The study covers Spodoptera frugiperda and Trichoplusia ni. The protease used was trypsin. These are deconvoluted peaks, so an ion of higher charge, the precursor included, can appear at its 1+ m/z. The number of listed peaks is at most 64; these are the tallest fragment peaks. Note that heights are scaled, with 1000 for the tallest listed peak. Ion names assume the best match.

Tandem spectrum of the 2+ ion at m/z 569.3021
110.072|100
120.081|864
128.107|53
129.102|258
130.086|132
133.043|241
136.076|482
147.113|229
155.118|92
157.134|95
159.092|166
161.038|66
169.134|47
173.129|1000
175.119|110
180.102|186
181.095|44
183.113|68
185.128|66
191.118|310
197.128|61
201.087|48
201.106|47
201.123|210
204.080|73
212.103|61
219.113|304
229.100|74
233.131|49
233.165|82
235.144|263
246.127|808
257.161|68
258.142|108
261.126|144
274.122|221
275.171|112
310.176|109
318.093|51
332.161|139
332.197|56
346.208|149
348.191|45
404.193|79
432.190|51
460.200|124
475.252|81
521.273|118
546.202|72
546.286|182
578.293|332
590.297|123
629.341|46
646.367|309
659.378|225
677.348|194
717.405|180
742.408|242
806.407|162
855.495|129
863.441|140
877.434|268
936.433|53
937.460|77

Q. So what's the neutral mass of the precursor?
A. The neutral mass is 1136.590 Da, from (m/z − 1.00728) × 2.

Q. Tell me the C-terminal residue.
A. Lysine [K].

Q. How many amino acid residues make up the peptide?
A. Peptide length = 10 residues.

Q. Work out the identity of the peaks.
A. y1 +K at 147.11, y2 +Q at 275.17, y3 +A at 346.21, y4 +E at 475.25, y5 +A at 546.29, y6 +L at 659.38, y7 +M(+15.99) at 806.41, b2 +FA at 219.11, b3 +I at 332.20, b8 at 863.44, y1-H2O at 129.10, y1-NH3 at 130.09, y2-H2O at 257.16, y2-NH3 at 258.14, y7-CH4SO at 742.41, y8-CH4SO at 855.50, a2 at 191.12, int AIM(+15.99) at 332.16, immonium F at 120.08

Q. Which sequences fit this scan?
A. FAIM(+15.99)LAEAQK
Probability correct: 99%

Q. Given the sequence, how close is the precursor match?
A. The calculated value is m/z 569.3023, and the resulting error is -0.3 ppm.

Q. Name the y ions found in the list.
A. y1, y2, y3, y4, y5, y6 and y7.

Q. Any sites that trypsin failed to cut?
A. Zero.

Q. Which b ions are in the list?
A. b2, b3 and b8.